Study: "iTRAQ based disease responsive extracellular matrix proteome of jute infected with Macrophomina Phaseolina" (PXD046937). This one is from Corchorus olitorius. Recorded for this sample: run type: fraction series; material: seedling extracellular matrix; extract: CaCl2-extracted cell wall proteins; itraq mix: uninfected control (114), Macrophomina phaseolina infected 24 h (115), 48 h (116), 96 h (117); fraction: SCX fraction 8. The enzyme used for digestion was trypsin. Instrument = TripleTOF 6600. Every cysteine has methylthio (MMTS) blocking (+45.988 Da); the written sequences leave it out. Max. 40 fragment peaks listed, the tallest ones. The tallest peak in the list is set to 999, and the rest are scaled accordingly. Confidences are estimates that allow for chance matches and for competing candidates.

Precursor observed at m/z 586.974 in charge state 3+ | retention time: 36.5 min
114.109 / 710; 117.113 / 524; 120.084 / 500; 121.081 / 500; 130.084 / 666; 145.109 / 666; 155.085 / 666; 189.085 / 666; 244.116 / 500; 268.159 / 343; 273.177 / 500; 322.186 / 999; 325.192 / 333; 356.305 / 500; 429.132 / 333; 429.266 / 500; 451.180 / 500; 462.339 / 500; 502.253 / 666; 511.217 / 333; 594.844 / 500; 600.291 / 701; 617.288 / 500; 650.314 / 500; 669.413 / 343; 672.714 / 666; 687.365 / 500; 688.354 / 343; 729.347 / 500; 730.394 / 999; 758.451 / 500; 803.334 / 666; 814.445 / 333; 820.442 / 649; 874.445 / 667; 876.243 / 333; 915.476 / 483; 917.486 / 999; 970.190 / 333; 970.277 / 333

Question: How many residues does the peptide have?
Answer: The peptide is 15 residues long.

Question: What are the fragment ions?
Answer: 322.186 is y2, 650.314 is y5, 820.442 is y7, 917.486 is y8, 688.354 is y12++, 600.291 is b5, 729.347 is b6, 268.159 is int. IPG, 120.084 is F immonium

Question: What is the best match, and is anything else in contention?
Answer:
1) RLNTDEIPGIVNDFR, 0.99